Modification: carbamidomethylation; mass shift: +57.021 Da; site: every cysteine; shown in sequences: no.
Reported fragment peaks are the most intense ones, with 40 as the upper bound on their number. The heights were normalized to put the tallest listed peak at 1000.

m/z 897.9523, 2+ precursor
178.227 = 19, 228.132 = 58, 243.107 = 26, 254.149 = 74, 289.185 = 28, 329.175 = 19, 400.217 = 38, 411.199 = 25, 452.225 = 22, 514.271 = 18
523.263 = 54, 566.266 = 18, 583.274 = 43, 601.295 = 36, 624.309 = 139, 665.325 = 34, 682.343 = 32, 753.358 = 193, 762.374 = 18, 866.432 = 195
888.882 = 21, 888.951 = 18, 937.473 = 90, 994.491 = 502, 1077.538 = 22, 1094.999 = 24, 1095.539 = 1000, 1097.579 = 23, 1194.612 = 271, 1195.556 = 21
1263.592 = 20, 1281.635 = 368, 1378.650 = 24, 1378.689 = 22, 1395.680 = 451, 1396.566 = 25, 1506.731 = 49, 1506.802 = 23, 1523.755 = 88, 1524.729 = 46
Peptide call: ATVQNSVTGALETANYR (very high, 99%)
PTMs: none
Chemical formula: C75H123N23O28
Calculated monoisotopic mass: 1793.8908 Da
Precursor error: -0.4 ppm
Protein: procollagen-proline 4-dioxygenase (PH4alphaEFB, Q9VA69)
Location: 374-390
Neutral mass: 1793.890 Da
Stretches of unproven order: A1-V3, N15-R17
Fragment ions: 228.132 VQ internal; 243.107 QN internal; 254.149 b3-H2O; 400.217 b4; 452.225 y3; 514.271 b5; 523.263 y4; 583.274 b6-H2O; 601.295 b6; 624.309 y5; 682.343 b7-H2O; 753.358 y6; 762.374 y14++; 866.432 y7; 888.951 parent-H2O++; 937.473 y8; 994.491 y9; 1077.538 y10-H2O; 1095.539 y10; 1194.612 y11; 1281.635 y12; 1378.650 y13-NH3; 1395.680 y13; 1506.731 y14-NH3; 1523.755 y14

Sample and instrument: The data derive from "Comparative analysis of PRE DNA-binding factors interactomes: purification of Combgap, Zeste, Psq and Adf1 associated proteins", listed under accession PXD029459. The sample was prepared from Drosophila melanogaster. The digesting enzyme was trypsin. The experiment used Orbitrap Fusion Lumos as its mass spectrometer.